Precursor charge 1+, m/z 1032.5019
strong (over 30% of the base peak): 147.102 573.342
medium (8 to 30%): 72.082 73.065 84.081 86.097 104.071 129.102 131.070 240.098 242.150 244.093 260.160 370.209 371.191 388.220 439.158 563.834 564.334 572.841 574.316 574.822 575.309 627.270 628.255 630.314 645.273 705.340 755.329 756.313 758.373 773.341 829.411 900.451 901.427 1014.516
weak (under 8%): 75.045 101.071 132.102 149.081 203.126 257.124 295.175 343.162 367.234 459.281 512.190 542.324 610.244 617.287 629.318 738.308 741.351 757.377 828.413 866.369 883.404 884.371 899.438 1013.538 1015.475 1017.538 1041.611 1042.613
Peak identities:
Imm-L/I	86.097
Imm-Q	101.071
y1+	132.102
y2-H2O+	242.150
y2+	260.160
y3-H2O+	370.209
y3+	388.220
b7-H2O+	627.270
b7-NH3+	628.255
b8-H2O+	755.329
b8-NH3+	756.313
b8+	773.341
y8-H2O+	828.413
y8-NH3+	829.411
b9-NH3+	884.371
precursor-NH3+	1015.475
First choice: GENSSGLQQL
Assignment confidence: 90%
Close rivals: HHQNQQQI 5%
Modified residues: none; Chemical formula: C41H69N13O18; Calculated mass: 1031.4884 Da; Error: +6.1 ppm; Share of listed intensity explained: 21%; Backbone bonds with an ion: 3 of 9; Measured neutral mass: 1031.495 Da; Order not fixed by the main ion series: G1-L7

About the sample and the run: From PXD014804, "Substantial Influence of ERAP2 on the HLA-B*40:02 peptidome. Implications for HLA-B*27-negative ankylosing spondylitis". In terms of species, the sample is from Homo sapiens. Experimental condition: strain: HMy2.C1R transfected with HLA-B*40:02; material: B lymphoblastoid cells; extract: HLA class I-bound peptides (W6/32 immunoaffinity, acid elution). These peptides were analyzed without prior protease digestion. Run on Q Exactive, fragmented with HCD.